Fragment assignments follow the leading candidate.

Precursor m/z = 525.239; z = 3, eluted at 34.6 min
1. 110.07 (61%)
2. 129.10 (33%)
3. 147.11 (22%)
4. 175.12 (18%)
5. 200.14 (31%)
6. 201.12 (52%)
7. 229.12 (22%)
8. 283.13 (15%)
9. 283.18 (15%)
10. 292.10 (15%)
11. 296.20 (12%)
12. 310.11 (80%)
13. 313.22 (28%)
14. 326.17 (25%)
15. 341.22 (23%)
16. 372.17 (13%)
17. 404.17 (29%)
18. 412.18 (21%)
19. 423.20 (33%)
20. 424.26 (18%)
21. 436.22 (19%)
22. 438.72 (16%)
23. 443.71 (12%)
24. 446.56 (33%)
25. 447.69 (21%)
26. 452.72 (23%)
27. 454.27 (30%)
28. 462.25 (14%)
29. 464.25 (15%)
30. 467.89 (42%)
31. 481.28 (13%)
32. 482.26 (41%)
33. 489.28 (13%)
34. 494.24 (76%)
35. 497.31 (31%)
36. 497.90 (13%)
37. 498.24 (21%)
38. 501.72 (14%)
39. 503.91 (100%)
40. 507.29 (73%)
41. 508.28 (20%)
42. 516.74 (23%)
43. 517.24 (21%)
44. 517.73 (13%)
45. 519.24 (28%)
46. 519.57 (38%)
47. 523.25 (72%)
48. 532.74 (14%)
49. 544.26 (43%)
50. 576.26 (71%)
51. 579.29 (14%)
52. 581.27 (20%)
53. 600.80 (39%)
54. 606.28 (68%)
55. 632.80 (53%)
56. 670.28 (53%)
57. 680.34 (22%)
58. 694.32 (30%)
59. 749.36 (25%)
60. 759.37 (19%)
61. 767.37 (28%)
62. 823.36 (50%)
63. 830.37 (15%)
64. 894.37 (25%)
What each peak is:
m/z 110.07: imm H
m/z 175.12: y_1
m/z 292.10: b_3-H2O
m/z 310.11: b_3
m/z 372.17: y_7-CH4SO++
m/z 404.17: y_7++
m/z 423.20: b_4
m/z 436.22: y_4
m/z 443.71: b_9-H2O++
m/z 447.69: y_8++
m/z 452.72: b_9++
m/z 467.89: y_13+++
m/z 503.91: prec-CH4SO+++
m/z 519.24: prec-H2O+++
m/z 519.57: prec-H2O+++ iso1
m/z 523.25: y_5
m/z 532.74: y_10++
m/z 544.26: y_11-CH4SO++
m/z 576.26: y_11++
m/z 581.27: b_6
m/z 600.80: y_12-CH4SO++
m/z 606.28: y_6-CH4SO
m/z 632.80: y_12++
m/z 670.28: y_6
m/z 680.34: b_7
m/z 749.36: b_8-H2O
m/z 767.37: b_8
m/z 830.37: y_8-CH4SO
m/z 894.37: y_8
Putative peptide: DGHLSAVSHM(ox)SSSSR
Certainty: 0.99
Modifications: oxidation on M10; Cleavages seen: 11 of 14; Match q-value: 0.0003; Order not shown by the fragments: D1-G2

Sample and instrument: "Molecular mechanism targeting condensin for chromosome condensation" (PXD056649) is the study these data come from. Sample: Saccharomyces cerevisiae. The digest was prepared with trypsin. Spectra were acquired on Orbitrap Fusion Lumos.